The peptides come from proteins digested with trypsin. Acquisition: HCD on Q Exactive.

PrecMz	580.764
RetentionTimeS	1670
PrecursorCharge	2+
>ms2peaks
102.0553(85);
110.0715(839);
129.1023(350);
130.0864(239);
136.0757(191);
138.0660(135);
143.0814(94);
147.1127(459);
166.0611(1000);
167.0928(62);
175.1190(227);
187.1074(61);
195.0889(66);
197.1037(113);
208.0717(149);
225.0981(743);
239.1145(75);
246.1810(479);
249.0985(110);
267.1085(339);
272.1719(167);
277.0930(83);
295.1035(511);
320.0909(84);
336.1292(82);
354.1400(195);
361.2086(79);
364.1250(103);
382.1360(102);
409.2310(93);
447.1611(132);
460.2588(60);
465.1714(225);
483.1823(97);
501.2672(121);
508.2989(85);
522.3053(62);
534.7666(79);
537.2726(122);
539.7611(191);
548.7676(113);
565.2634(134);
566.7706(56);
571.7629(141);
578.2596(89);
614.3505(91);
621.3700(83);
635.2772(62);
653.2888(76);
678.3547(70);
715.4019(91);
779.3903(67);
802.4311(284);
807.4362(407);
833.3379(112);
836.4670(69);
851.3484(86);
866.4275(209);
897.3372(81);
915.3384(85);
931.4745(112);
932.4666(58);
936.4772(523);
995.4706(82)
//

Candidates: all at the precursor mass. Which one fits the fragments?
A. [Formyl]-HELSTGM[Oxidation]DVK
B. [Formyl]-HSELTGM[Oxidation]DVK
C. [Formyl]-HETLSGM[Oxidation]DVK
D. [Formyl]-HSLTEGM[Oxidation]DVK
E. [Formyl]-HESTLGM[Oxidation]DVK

Which one? E, [Formyl]-HESTLGM[Oxidation]DVK.

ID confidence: strong, 90%
Identified fragments: b1 = 166.0611 | H immonium = 110.0715 | b2 = 295.1035 | y2 = 246.1810 | y1 = 147.1127 | y1-H2O = 129.1023 | a2 = 267.1085 | y8-CH4SO = 802.4311 | y1-NH3 = 130.0864 | b4-H2O = 465.1714 | y8 = 866.4275 | a3 = 354.1400 | prec-H2O^2+ = 571.7629 | a1 = 138.0660 | y5 = 565.2634 | y5-CH4SO = 501.2672 | prec-CH4SO^2+ = 548.7676 | y9-CH4SO = 931.4745 | b3-H2O = 364.1250 | b3 = 382.1360 | b4 = 483.1823 | y7-CH4SO = 715.4019 | y6-CH4SO = 614.3505 | b5-H2O = 578.2596 | b8-CH4SO = 851.3484 | E immonium = 102.0553 | internal GM[Oxidation]D = 320.0909 | b2-H2O = 277.0930 | y9 = 995.4706 | b8-H2O = 897.3372 | y3 = 361.2086 | b6 = 653.2888 | y6 = 678.3547 | y7 = 779.3903 | b6-H2O = 635.2772